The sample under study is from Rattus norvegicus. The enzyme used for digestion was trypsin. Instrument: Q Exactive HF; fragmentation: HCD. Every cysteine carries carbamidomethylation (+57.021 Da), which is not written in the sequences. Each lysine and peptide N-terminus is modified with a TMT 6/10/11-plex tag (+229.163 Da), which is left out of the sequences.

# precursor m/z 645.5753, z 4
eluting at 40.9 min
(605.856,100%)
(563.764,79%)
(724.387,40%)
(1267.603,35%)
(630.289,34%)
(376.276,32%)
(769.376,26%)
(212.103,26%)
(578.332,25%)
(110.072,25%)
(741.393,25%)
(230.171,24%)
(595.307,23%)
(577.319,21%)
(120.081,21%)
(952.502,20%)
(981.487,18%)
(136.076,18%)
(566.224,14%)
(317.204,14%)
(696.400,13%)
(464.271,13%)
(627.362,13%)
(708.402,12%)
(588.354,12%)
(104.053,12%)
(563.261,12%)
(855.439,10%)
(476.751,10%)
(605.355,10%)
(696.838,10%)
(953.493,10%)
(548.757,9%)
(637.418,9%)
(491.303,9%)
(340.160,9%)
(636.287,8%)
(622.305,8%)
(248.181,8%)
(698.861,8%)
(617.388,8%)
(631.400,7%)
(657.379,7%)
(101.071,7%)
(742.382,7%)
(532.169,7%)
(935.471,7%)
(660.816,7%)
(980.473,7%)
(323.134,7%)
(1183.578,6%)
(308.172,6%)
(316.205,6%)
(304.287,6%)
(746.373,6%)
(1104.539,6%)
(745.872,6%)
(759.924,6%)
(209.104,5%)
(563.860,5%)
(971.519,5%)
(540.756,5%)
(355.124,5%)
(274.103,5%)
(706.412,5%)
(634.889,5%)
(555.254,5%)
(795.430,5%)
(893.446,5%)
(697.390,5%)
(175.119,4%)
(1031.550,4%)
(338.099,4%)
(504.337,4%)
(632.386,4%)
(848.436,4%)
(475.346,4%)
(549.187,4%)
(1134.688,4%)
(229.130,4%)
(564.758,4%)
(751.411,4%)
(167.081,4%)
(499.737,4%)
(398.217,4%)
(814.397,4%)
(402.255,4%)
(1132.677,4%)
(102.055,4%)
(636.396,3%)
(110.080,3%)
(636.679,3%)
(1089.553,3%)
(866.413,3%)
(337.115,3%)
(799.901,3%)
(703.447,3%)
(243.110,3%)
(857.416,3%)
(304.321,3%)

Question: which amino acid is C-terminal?
Lysine, symbol K.

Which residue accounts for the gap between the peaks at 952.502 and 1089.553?
With a residue mass of 137.059, histidine (H) matches the gap of 137.051.

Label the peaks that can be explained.
376.276 [y1], 491.303 [y2], 578.332 [y3], 741.393 [y4], 855.439 [y5], 952.502 [y6], 476.751 [y6++], 1089.553 [y7], 698.861 [y10++], 799.901 [y12++], 857.416 [y13++], 317.204 [b1], 464.271 [b2], 595.307 [b3], 708.402 [b4], 795.430 [b5], 981.487 [b7], 1183.578 [b9], 660.816 [b10++], 745.872 [b12++], 814.397 [b13++], 935.471 [y6-NH3], 953.493 [a7], 274.103 [internal SAD], 308.172 [internal HAV], 104.053 [immonium M], 110.072 [immonium H], 120.081 [immonium F], 136.076 [immonium Y], 230.171 [whole tag], 746.373 [b12++ iso1]

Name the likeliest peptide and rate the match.
SFMISADMAHAVHPNYSDK (99%)

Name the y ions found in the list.
y1, y2, y3, y4, y5, y6, y7, y10, y12 and y13.

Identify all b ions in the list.
b1, b2, b3, b4, b5, b7, b9, b10, b12 and b13.

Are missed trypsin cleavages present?
None were missed.

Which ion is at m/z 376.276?
m/z 376.276 is due to y1, that is, the last residue (K), charge 1+.